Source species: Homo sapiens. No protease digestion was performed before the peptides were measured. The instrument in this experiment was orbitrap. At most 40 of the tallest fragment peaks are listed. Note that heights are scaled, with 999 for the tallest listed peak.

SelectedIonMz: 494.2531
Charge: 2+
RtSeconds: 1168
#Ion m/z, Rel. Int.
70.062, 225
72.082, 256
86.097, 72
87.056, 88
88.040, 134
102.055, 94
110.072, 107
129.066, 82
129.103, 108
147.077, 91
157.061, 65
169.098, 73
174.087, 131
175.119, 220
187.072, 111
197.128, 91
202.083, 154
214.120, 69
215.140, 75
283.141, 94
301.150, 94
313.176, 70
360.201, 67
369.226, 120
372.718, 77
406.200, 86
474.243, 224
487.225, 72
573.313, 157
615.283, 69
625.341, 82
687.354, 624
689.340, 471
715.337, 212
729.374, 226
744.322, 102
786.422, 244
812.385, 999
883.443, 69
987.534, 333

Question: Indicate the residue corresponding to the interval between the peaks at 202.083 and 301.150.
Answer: The observed gap, 99.067, agrees with the residue mass of valine (V), 99.068.

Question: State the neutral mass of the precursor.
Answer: The neutral mass is 986.492 Da, from (m/z − 1.00728) × 2.

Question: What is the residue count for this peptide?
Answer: Peptide length = 9 residues.

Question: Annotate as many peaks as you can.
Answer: 175.119 [y1], 360.201 [y3], 474.243 [y4], 573.313 [y5], 687.354 [y6], 786.422 [y7], 202.083 [b2], 301.150 [b3], 283.141 [b3-18], 87.056 [a1], 174.087 [a2], 72.082 [imm V]

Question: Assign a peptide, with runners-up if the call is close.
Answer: NSVNVNGQR [firm, 99%]

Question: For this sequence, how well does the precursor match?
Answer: The calculated m/z is 494.2520, so the error is +2.3 ppm.

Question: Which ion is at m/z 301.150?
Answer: Ion: b3. m/z: 301.150. Corresponds to the first 3 residues (NSV), charge 1+.

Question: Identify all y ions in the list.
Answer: y1, y3, y4, y5, y6 and y7.